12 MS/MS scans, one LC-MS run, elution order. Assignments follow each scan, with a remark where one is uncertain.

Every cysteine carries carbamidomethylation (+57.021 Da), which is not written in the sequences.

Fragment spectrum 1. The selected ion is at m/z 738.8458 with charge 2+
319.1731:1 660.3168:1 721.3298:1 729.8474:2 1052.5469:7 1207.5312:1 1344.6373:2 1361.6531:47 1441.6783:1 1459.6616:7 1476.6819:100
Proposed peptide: DHGDSFRTLESGR
Assignment confidence: 0.90
Calculated mass: 1475.6753 Da
Mass error: +1.2 ppm
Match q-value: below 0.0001
Neutral mass: 1475.677 Da
Peak annotations: 319.1731 [y3]; 729.8474 [parent-H2O 2+]; 1052.5469 [y9]; 1344.6373 [y12-NH3]; 1361.6531 [y12]; 1476.6819 [parent]

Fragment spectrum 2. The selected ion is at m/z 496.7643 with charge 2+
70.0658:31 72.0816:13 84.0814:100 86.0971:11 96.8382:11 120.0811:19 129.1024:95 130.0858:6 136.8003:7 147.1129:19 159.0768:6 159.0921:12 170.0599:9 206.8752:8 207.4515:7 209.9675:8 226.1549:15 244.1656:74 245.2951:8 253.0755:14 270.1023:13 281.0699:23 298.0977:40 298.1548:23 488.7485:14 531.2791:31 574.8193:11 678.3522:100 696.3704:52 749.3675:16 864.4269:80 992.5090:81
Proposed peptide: KWFGTEPK
Assignment confidence: 0.99
Calculated mass: 991.5127 Da
Mass error: +1.3 ppm
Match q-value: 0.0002
Neutral mass: 991.514 Da
Peak annotations: 70.0658 [imm(P)]; 84.0814 [imm(K-NH3)]; 120.0811 [imm(F)]; 129.1024 [y1-H2O]; 130.0858 [y1-NH3]; 147.1129 [y1]; 159.0768 [int(GT)]; 159.0921 [imm(W)]; 226.1549 [y2-H2O]; 244.1656 [y2]; 298.1548 [b2-NH3]; 531.2791 [y5]; 678.3522 [y6]; 749.3675 [b6]; 864.4269 [y7]

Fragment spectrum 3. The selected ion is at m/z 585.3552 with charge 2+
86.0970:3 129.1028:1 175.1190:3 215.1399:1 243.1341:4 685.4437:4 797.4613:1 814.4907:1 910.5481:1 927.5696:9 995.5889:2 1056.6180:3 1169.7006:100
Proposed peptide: IEIEAIAVRR
Assignment confidence: 0.99
Calculated mass: 1168.6928 Da
Mass error: +2.6 ppm
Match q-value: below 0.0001
Neutral mass: 1168.696 Da
Peak annotations: 86.0970 [imm(L/I)]; 175.1190 [y1]; 215.1399 [a2]; 243.1341 [b2]; 685.4437 [y6]; 797.4613 [y7-NH3]; 814.4907 [y7]; 910.5481 [y8-NH3]; 927.5696 [y8]; 995.5889 [b9]; 1056.6180 [y9]; 1169.7006 [parent]

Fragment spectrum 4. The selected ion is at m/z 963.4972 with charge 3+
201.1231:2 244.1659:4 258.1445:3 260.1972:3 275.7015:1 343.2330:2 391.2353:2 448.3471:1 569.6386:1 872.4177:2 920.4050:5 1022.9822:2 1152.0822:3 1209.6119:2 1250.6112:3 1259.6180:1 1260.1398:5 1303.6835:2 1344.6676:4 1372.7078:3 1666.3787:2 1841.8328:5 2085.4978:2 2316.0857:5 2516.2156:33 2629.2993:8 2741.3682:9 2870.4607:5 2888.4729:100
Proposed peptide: SLGITNPEEIDRYSLRQEANNDILK
Assignment confidence: 0.90
Calculated mass: 2887.4676 Da
Mass error: +0.8 ppm
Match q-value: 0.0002
Neutral mass: 2887.470 Da
Peak annotations: 201.1231 [b2]; 258.1445 [b3]; 260.1972 [y2]; 1152.0822 [y19 2+]; 1250.6112 [y21-H2O 2+]; 1259.6180 [y21 2+]; 1344.6676 [y23 2+]; 2516.2156 [b22]; 2629.2993 [b23]; 2888.4729 [parent]

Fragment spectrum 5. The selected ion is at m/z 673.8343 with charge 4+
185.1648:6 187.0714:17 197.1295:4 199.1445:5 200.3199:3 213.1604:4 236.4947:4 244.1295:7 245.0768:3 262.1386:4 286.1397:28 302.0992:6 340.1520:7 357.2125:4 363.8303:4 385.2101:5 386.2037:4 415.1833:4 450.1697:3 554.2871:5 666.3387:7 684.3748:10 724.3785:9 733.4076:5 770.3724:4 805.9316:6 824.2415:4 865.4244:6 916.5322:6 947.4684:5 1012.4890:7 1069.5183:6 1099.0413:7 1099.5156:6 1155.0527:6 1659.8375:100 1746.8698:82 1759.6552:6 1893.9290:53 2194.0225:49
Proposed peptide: GEVVLGDEFSPDGSRLWDKETLDK
Assignment confidence: 0.90
Calculated mass: 2691.3028 Da
Mass error: +2.0 ppm
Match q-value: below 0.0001
Neutral mass: 2691.308 Da
Peak annotations: 185.1648 [int(VL-CO)]; 187.0714 [b2]; 199.1445 [int(VV)]; 213.1604 [int(VL)]; 244.1295 [y2-H2O]; 245.0768 [int(DE)]; 262.1386 [y2]; 286.1397 [b3]; 302.0992 [int(GDE)]; 357.2125 [y3-H2O]; 385.2101 [b4]; 415.1833 [int(LGDE)]; 724.3785 [y12 2+]; 733.4076 [y6]; 865.4244 [y15-NH3 2+]; 947.4684 [y16 2+]; 1069.5183 [y18 2+]; 1659.8375 [y14]; 1746.8698 [y15]; 1893.9290 [y16]

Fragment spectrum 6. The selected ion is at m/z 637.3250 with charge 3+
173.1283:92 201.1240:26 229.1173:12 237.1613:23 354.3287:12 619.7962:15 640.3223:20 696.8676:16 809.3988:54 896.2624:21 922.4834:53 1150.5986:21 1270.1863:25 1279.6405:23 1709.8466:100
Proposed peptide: SLTDTLEEVLSSSGEKSK
Assignment confidence: 0.90
Calculated mass: 1908.9528 Da
Mass error: +0.2 ppm
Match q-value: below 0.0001
Neutral mass: 1908.953 Da
Peak annotations: 173.1283 [a2]; 201.1240 [b2]; 229.1173 [int(EV)]; 640.3223 [y12 2+]; 696.8676 [y13 2+]; 809.3988 [y8]; 922.4834 [y9]; 1150.5986 [y11]; 1279.6405 [y12]; 1709.8466 [y16]

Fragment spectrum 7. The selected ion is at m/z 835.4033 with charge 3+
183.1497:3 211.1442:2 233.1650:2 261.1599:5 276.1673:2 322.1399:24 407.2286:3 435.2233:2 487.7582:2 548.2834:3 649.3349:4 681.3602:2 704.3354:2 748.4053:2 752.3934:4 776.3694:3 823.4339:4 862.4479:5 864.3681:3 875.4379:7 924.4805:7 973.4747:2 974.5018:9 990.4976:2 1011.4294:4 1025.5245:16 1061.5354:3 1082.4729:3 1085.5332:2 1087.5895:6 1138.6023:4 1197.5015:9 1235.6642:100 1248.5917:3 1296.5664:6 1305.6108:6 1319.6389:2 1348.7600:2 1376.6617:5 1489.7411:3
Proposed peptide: IAAGMDGNADVIGAYAWAHELSSGK
Assignment confidence: 0.90
Calculated mass: 2503.1802 Da
Mass error: +3.2 ppm
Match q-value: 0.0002
Neutral mass: 2503.188 Da
Peak annotations: 973.4747 [y19 2+]; 1085.5332 [y10]; 1248.5917 [y11]; 1319.6389 [y12]; 1376.6617 [y13]; 1489.7411 [y14]
Probably mixed in: TGYLPITTAAYELTR (2+, m/z 835.45): 276.1673 [y2]; 322.1399 [b3]; 435.2233 [b4]; 681.3602 [y5]; 752.3934 [y6]; 823.4339 [y7]; 924.4805 [y8]; 1025.5245 [y9]; 1138.6023 [y10]; 1235.6642 [y11]

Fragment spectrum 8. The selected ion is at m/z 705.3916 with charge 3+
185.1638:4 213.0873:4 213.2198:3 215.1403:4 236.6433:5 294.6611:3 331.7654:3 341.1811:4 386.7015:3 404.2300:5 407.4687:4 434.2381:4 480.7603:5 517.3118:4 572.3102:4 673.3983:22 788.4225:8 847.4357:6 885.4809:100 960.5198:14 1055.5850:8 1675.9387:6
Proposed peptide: VLTQGFGSGLVAVPDGVIQTR
Assignment confidence: 0.90
Calculated mass: 2113.1532 Da
Mass error: -0.1 ppm
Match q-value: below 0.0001
Neutral mass: 2113.153 Da
Peak annotations: 185.1638 [a2]; 213.0873 [int(PD)]; 215.1403 [int(LT)]; 404.2300 [y3]; 434.2381 [y8-H2O 2+]; 517.3118 [y4]; 673.3983 [y6]; 788.4225 [y7]; 847.4357 [b9]; 885.4809 [y8]; 960.5198 [b10]; 1055.5850 [y10]

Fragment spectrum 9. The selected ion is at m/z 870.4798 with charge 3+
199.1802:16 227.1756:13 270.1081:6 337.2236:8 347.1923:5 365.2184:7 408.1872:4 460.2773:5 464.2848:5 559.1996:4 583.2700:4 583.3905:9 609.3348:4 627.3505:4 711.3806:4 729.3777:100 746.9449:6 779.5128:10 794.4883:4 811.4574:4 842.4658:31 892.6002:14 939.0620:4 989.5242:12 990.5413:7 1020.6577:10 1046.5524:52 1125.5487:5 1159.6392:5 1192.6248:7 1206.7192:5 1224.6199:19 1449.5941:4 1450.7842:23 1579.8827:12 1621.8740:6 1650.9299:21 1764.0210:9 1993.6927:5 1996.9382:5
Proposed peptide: IIVTRPVLQADEDLGFLPGDIAEK
Assignment confidence: 0.99
Calculated mass: 2608.4112 Da
Mass error: +2.4 ppm
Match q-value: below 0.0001
Neutral mass: 2608.418 Da
Peak annotations: 199.1802 [a2]; 227.1756 [b2]; 270.1081 [int(PGD)]; 347.1923 [y3]; 460.2773 [y4]; 583.2700 [int(PGDIAE)]; 583.3905 [b5]; 729.3777 [y7]; 779.5128 [b7]; 842.4658 [y8]; 892.6002 [b8]; 989.5242 [y9]; 1020.6577 [b9]; 1046.5524 [y10]; 1159.6392 [y11]; 1206.7192 [b11]; 1450.7842 [b13]

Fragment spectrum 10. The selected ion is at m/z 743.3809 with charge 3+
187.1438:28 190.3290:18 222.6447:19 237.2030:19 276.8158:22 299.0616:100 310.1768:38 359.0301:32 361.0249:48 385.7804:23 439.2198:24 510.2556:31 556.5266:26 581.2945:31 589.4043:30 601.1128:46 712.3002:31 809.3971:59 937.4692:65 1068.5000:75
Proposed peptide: ITVFAAASLTNAMQDIAAEYK
Assignment confidence: 0.90
Calculated mass: 2227.1195 Da
Mass error: +0.6 ppm
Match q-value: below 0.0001
Neutral mass: 2227.121 Da
Peak annotations: 187.1438 [a2]; 310.1768 [y2]; 439.2198 [y3]; 510.2556 [y4]; 581.2945 [y5]; 809.3971 [y7]; 937.4692 [y8]; 1068.5000 [y9]

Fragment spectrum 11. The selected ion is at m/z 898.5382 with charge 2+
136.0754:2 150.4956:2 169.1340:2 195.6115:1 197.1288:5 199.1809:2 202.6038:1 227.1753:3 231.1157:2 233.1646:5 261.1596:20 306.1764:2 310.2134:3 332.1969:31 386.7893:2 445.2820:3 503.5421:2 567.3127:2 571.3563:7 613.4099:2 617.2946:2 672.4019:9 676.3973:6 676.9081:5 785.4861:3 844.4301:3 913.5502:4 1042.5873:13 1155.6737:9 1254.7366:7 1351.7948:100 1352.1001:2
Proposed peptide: IFALPVIEQLTPVLSR
Assignment confidence: 0.80
Alternative assignments: IFALPVIEQITPVLSR (prob. 0.20)
Leucine and isoleucine cannot be told apart here.
Neutral mass: 1795.062 Da
Peak annotations under the best match: 169.1340 [int(PV-CO)]; 197.1288 [int(PV)]; 233.1646 [a2]; 261.1596 [b2]; 310.2134 [int(LPV)]; 332.1969 [b3]; 445.2820 [b4]; 567.3127 [int(PVIEQ)]; 571.3563 [y5]; 672.4019 [y6]; 676.3973 [y12 2+]; 785.4861 [y7]; 913.5502 [y8]; 1042.5873 [y9]; 1155.6737 [y10]; 1254.7366 [y11]; 1351.7948 [y12]

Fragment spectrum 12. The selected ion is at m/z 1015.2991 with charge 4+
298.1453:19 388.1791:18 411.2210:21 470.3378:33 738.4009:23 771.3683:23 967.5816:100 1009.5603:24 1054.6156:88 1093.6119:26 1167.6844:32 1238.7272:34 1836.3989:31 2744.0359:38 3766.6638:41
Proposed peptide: EVPEAIVGAGTVLNPQQLAEVTEAGAQFAISPGLTEPLLK
Assignment confidence: 0.60
Alternative assignments: anything else (prob. 0.40)
Neutral mass: 4057.167 Da
Peak annotations: 411.2210 [int(PEAI)]; 470.3378 [y4]; 738.4009 [b7]; 967.5816 [y9]; 1054.6156 [y10]; 1167.6844 [y11]; 1238.7272 [y12]

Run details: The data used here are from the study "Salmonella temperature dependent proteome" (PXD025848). Sample species: Salmonella enterica subsp. enterica serovar Typhimurium str. 14028S. Late-log cells lysed in 9.3 M urea; DTT reduction, iodoacetamide alkylation, LysC/trypsin digestion; nano-LC on PepMap C18 (50 cm, 180 min gradient) with Q Exactive Plus, data-dependent MS/MS, label-free quantification. Digested with trypsin.